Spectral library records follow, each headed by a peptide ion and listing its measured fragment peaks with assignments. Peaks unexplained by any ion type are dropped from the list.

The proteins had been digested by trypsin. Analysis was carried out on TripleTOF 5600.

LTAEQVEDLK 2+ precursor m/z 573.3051
- 129.102	144 "y1-H2O"
- 147.111	82 "y1"
- 187.144	99 "a2"
- 197.128	118 "b2-H2O"
- 215.140	231 "b2"
- 260.196	206 "y2"
- 268.168	134 "b3-H2O"
- 375.222	160 "y3"
- 504.258	226 "y4"
- 564.299	129 "p-H2O++"
- 603.339	144 "y5"
- 731.391	283 "y6"
- 842.423	139 "y7-H2O"
- 860.432	221 "y7"
- 931.470	999 "y8"
- 1014.505	41 "y9-H2O"
- 1032.513	391 "y9"
Assignment confidence: 0.99

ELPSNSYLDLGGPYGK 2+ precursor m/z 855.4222
- 215.138	48 "a2"
- 243.136	48 "b2"
- 464.251	87 "y4"
- 578.293	261 "y6"
- 610.285	38 "b6-H2O"
- 691.382	203 "y7"
- 734.359	999 "y14++"
- 806.412	183 "y8"
- 919.487	192 "y9"
- 1082.548	103 "y10"
- 1169.585	192 "y11"
- 1283.634	143 "y12"
- 1352.657	38 "y13-H2O"
- 1353.630	25 "y13-NH3"
- 1370.649	146 "y13"
- 1450.686	32 "y14-NH3"
Assignment confidence: 0.99